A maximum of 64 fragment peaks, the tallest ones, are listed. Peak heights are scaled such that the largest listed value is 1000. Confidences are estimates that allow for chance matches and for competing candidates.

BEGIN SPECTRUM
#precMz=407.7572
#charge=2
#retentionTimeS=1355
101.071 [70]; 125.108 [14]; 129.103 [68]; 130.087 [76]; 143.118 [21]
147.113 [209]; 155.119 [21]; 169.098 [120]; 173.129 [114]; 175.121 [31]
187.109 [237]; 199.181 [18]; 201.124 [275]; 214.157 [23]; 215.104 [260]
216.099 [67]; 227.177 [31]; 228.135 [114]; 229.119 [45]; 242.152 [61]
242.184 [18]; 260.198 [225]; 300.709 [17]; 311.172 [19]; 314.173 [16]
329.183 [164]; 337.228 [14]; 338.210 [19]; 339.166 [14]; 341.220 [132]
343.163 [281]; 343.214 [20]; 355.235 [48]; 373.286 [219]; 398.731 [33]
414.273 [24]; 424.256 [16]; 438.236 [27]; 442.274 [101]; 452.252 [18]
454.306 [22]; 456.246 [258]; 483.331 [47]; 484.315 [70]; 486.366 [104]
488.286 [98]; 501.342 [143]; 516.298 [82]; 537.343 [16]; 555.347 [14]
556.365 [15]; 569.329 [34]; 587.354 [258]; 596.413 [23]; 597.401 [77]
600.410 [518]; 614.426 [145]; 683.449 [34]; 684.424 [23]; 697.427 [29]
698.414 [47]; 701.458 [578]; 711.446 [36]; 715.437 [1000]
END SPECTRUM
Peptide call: VDVQLLK 99%
PTMs: none; Formula: C37H67N9O11; Intensity explained: 61%; Bond coverage: 6 of 6; Order not shown by the fragments: none
Peak annotations:
ion	m/z
y6	715.437
y5	600.410
int DVQ	343.163
b2	215.104
int DVQL	456.246
a2	187.109
y2	260.198
y3	373.286
y1	147.113
y4	501.342
int VQL	341.220
int VQ	228.135
y1-NH3	130.087
imm Q	101.071
y4-NH3	484.315
y1-H2O	129.103
int QL	242.152
int QLL	355.235
y6-NH3	698.414
y4-H2O	483.331
int LL	227.177
y6-H2O	697.427
int QL-CO	214.157
int VQLL	454.306
int LL-CO	199.181
y5++	300.709
b3	314.173

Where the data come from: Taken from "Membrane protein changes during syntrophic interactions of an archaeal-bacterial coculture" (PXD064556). Species in the dataset: Nitratidesulfovibrio vulgaris str. Hildenborough and Methanococcus maripaludis S2. Experimental condition: material: whole cells; medium: CCMA medium, anaerobic, 37 °C; time: stationary phase. Proteolytic enzyme: trypsin. Run on Orbitrap Exploris 480, fragmented with HCD.